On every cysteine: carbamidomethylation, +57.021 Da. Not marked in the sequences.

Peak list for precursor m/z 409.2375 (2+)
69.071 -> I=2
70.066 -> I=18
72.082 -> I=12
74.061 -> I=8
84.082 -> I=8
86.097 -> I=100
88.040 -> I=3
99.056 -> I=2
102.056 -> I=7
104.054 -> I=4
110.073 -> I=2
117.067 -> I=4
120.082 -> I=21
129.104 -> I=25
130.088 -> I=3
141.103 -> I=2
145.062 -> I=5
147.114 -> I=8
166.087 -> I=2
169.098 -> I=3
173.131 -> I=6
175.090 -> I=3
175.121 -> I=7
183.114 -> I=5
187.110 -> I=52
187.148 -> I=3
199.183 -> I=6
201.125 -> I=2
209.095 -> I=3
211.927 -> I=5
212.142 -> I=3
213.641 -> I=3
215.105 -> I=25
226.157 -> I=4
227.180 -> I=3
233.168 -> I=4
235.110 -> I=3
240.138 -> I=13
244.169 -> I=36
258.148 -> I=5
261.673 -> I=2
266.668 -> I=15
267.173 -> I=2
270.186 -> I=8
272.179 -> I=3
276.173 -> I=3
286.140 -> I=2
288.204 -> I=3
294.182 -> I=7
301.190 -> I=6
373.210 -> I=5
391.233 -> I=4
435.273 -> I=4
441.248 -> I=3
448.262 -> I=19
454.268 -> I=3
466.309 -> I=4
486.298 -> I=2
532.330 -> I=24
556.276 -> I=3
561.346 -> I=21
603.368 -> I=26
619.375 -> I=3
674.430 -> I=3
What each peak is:
70.066: Imm-P
72.082: Imm-V
86.097: Imm-L/I
88.040: a1
120.082: Imm-F
141.103: int AP-CO
169.098: int AP
175.121: y1
187.110: a2
215.105: b2
258.148: a3
266.668: y4^2
286.140: b3
288.204: y2
435.273: y3
532.330: y4
603.368: y5
Call: DVAPFLR
Est. probability: 95%
Elemental formula: C38H60N10O10; Monoisotopic mass: 816.4494 Da; Bonds covered: 5 of 6; From protein: Probable ATP-dependent RNA helicase DDX27 (DDX27, Q96GQ7); Location: 399-405; Species: Homo sapiens; Residues whose order the peaks leave open: D1-V2

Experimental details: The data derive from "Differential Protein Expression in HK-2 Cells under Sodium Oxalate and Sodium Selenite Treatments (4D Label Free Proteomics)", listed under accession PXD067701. This sample is of Homo sapiens origin. Conditions of this sample: strain: HK-2; material: cells; treatment: sodium oxalate. The protease here was trypsin. MS instrument: Q Exactive | fragmentation: HCD.